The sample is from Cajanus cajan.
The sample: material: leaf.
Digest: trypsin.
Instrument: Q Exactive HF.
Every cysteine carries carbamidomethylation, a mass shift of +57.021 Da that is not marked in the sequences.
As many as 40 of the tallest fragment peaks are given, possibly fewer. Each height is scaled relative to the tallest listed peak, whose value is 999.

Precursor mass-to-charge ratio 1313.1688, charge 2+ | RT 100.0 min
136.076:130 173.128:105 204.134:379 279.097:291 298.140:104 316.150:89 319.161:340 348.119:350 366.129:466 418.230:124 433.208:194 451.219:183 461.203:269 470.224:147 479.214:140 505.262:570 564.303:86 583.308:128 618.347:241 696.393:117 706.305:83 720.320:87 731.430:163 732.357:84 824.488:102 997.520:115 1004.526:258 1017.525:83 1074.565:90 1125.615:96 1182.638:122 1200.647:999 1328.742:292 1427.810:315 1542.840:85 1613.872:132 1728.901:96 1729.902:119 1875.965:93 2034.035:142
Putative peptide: unassigned
Neutral mass: 2624.323 Da